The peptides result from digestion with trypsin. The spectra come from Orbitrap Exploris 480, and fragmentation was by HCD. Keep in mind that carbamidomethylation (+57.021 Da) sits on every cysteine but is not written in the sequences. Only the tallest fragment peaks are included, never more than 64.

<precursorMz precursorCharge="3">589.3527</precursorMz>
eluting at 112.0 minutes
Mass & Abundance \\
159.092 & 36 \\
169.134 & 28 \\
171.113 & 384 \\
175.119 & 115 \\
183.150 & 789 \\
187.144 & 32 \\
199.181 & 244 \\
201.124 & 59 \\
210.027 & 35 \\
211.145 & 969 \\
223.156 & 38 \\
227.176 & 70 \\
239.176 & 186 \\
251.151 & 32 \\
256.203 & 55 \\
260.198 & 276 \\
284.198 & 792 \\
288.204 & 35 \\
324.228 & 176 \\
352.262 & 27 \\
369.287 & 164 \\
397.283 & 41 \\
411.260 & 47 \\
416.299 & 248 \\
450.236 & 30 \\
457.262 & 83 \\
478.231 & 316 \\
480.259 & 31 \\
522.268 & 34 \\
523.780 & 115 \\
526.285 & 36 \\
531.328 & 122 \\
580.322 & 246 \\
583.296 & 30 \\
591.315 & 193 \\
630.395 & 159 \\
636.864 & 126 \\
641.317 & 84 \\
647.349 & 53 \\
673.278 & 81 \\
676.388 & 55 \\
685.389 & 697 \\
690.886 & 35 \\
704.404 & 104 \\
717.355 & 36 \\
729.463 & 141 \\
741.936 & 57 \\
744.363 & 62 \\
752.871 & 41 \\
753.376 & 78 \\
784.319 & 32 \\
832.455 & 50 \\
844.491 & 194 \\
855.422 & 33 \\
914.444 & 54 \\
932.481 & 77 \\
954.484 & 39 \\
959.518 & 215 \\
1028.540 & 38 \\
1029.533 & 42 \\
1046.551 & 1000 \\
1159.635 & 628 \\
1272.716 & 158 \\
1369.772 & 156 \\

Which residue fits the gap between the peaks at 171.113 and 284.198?
Between the peaks lies a gap of 113.085, matching leucine or isoleucine (L/I), for which the residue mass is 113.084.

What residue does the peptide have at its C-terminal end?
Arginine (R)

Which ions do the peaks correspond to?
| m/z | ion |
|---|---|
| 175.119 | y(1) |
| 288.204 | y(2) |
| 416.299 | y(3) |
| 531.328 | y(4) |
| 630.395 | y(5) |
| 729.463 | y(6) |
| 844.491 | y(7) |
| 959.518 | y(8) |
| 480.259 | y(8)(2+) |
| 1046.551 | y(9) |
| 523.780 | y(9)(2+) |
| 1159.635 | y(10) |
| 580.322 | y(10)(2+) |
| 1272.716 | y(11) |
| 636.864 | y(11)(2+) |
| 1369.772 | y(12) |
| 685.389 | y(12)(2+) |
| 741.936 | y(13)(2+) |
| 171.113 | b(2) |
| 284.198 | b(3) |
| 397.283 | b(4) |
| 1028.540 | y(9)-18 |
| 1029.533 | y(9)-17 |
| 676.388 | y(12)-18(2+) |
| 256.203 | a(3) |
| 369.287 | a(4) |
| 183.150 | internal IP-28 |
| 199.181 | internal LI-28 |
| 201.124 | internal IS |
| 211.145 | internal IP |
| 227.176 | internal LI |
| 324.228 | internal LIP |
| 411.260 | internal PLIS |
| 526.285 | internal PLISD |
| 641.317 | internal PLISDD |

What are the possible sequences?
{"IGLIPLISDDVVDKIR": "confident"}

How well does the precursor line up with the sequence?
The error is +0.8 ppm, given a calculated m/z of 589.3523.

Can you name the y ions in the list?
y1, y2, y3, y4, y5, y6, y7, y8, y9, y10, y11, y12 and y13.

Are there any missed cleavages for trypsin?
Yes, 1; the enzyme did not cut after K14.

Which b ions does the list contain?
b2, b3 and b4.